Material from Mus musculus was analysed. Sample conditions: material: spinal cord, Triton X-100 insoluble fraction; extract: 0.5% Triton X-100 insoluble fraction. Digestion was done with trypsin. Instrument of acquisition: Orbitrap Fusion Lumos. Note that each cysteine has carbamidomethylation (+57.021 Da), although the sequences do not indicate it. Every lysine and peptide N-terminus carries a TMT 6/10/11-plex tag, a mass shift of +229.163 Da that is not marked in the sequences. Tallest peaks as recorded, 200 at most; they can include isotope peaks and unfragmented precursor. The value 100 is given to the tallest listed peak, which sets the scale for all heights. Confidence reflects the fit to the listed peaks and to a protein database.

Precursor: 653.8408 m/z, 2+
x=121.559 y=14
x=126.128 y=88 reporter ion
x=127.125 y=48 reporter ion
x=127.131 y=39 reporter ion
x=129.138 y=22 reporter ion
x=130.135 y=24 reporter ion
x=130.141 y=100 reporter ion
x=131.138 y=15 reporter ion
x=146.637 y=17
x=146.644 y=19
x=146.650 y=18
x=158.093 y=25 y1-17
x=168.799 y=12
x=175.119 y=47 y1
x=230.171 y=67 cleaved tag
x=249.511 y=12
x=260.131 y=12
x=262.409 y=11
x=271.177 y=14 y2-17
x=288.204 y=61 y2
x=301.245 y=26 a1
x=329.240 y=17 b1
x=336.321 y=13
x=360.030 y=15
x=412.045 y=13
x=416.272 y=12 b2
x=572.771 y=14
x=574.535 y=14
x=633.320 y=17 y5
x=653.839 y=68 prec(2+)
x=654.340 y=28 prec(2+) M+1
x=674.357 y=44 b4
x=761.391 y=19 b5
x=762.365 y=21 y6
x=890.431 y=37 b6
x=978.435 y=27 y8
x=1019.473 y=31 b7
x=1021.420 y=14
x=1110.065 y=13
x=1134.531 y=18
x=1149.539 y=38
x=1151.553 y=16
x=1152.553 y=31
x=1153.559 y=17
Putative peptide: VSEESEELR (prob. 0.99)
PTMs: only the fixed ones
Intensity explained: 73%
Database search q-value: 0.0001
Protein match: Titin (Ttn, A2ASS6)
Species: Mus musculus
Observed mass: 1305.667 Da